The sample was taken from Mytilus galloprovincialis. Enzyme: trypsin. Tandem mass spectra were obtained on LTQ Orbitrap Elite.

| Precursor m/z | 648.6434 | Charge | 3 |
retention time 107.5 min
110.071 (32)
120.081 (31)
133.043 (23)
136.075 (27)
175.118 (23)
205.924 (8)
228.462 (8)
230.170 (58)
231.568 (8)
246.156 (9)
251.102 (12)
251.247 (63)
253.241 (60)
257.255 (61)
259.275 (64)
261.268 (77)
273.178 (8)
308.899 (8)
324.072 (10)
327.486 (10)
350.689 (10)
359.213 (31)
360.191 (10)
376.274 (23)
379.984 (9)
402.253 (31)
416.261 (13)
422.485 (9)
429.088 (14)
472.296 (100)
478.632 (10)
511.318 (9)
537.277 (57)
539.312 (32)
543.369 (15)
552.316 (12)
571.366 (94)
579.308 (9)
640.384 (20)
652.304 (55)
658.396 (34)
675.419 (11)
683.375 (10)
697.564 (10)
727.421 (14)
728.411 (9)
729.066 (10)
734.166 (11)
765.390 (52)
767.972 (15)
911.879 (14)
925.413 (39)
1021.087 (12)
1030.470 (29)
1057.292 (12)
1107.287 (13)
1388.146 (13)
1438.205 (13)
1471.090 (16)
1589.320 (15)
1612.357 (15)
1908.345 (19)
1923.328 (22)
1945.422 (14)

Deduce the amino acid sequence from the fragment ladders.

For the precursor at m/z 648.6434 in charge state 3+, the neutral mass is 1942.908 Da.

Series: y; read from: C-terminus; start: water plus a proton (19.018):
y1 175.118: +156.100 = R
y2 246.156: +71.038 = A
y4 537.277: +291.121 = possibly Q + Y (order not shown)
y5 652.304: +115.027 = D
y6 765.390: +113.086 = L/I
y7 925.413: +160.023 = C(+57.02)
From the last y ion to the whole peptide (MH+): 1018.50 = a gap, left open

The b series goes from the N-terminus, and its starting value is a proton (1.007):
b1 359.213: +358.206 = E with the terminal +229.16
b2 472.296: +113.083 = L/I
b3 571.366: +99.070 = V
b4 658.396: +87.030 = S

Joining the ladders at b 658.396 and y 925.413: 361.11 = a gap, left open

These steps get as far as (tmt)-ELVS(361.11 Da)C(cam)LD(291.121 Da)AR, leaving the gaps open. Mass does not tell L from I, so L stands for either.

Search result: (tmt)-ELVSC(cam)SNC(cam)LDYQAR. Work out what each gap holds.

361.11: C(cam)SN, 361.106 by calculation
291.121: YQ, 291.122 by calculation
Its calculated mass is 1942.908 Da, and the precursor gives 1942.908.

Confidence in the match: secure
Identified fragments: 133.04 immonium C(cam), 136.08 immonium Y, 175.12 y1, 230.17 tag ion, 246.16 y2, 359.21 b1, 472.30 b2, 537.28 y4, 543.37 a3, 571.37 b3, 640.38 b4-H2O, 652.30 y5, 658.40 b4, 765.39 y6, 925.41 y7